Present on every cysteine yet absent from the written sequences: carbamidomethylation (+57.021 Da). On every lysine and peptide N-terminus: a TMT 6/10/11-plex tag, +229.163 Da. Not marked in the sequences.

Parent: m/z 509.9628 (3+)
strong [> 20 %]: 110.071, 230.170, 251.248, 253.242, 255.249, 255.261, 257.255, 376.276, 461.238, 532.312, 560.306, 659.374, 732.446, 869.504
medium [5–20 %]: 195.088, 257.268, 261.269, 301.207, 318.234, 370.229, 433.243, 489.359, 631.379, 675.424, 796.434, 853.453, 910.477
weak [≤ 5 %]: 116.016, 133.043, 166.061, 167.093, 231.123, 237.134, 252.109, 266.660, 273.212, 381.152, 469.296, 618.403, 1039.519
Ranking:
* ACVVHGGELK, probability 0.99
PTMs: only the fixed ones
Molecular formula: C61[13C]8H116N16[15N]2O18S
Monoisotopic mass: 1526.8645 Da
Precursor mass error: +1.4 ppm
Backbone bonds with an ion: 9 of 9
Protein's organism: Cyprinodon variegatus
Order not shown by the fragments: none
Peaks accounted for: 110.071 [immonium H]; 133.043 [immonium C(cam)]; 167.093 [internal HG-CO]; 195.088 [internal HG]; 230.170 [cleaved tag]; 237.134 [internal VH]; 252.109 [internal HGG]; 273.212 [a1]; 301.207 [b1]; 376.276 [y1]; 381.152 [internal HGGE]; 433.243 [a2]; 461.238 [b2]; 489.359 [y2]; 532.312 [a3]; 560.306 [b3]; 618.403 [y3]; 631.379 [a4]; 659.374 [b4]; 675.424 [y4]; 732.446 [y5]; 796.434 [b5]; 853.453 [b6]; 869.504 [y6]; 910.477 [b7]; 1039.519 [b8]

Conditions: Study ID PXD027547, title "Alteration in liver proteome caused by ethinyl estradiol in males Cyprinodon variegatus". Sample source (organism): Cyprinodon variegatus. Experimental condition: run type: fraction series; material: liver; sex: male; TMT mix: 5 ethinyl estradiol 100 ng/L pools and 5 solvent control (DMSO) pools; time: 7 days exposure. Enzyme used for proteolysis: trypsin. Measurements were performed with LTQ Orbitrap Elite as the instrument.